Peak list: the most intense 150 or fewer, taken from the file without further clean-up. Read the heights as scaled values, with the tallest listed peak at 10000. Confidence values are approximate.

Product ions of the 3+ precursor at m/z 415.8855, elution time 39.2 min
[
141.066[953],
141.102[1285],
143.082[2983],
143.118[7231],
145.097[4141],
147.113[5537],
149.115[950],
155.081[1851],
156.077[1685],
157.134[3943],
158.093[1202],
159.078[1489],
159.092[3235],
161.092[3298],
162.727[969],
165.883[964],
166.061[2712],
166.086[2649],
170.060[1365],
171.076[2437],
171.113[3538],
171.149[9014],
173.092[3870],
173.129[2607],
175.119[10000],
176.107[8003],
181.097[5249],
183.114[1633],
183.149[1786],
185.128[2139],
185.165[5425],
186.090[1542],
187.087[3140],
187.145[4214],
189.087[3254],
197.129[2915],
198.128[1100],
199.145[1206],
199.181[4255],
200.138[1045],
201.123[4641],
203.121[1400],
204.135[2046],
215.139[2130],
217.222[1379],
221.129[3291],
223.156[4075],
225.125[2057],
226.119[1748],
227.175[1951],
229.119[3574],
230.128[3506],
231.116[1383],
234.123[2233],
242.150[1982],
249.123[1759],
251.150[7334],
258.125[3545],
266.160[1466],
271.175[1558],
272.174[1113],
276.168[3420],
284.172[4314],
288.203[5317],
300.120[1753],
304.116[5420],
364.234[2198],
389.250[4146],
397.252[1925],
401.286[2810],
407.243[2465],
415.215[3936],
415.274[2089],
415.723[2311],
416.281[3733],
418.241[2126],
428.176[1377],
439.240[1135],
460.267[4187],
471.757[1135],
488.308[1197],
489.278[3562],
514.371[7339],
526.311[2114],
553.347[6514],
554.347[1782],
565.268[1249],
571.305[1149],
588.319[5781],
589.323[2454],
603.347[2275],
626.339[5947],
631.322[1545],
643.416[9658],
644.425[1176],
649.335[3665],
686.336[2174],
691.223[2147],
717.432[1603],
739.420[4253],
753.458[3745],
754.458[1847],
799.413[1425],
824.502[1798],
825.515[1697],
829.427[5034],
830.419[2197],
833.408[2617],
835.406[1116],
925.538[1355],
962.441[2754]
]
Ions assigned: 157.134 [a2] | 158.093 [y1-NH3] | 175.119 [y1] | 185.128 [b2] | 276.168 [y2] | 389.250 [y3] | 526.311 [y4] | 686.336 [y5] | 833.408 [y6] | 962.441 [y7]
Candidate sequences: {"IAVEFC(cam)HITR": 0.90}
Theoretical neutral mass: 1244.6336 Da
Explained intensity: 10%
Bond coverage: 8 of 9
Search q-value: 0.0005
From protein: Vacuolar protein sorting-associated protein 53 homolog (VPS53, E1BJW7)
Location: 316-325
Protein's organism: Bos taurus
Order taken from the database: I1-A2

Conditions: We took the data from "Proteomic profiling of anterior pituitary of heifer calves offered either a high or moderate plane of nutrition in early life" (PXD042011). Source organism: Bos taurus. Frozen pituitary tissue was bead-homogenised and the protein extracted, then digested with the PreOmics iST kit. Label-free LC-MS/MS used an M-Class UPLC coupled to a Q Exactive HF-X in random order. Proteins were quantified with MaxQuant. Experimental condition: material: anterior pituitary; time: 21 weeks of age. Protease used: trypsin. These are HCD spectra.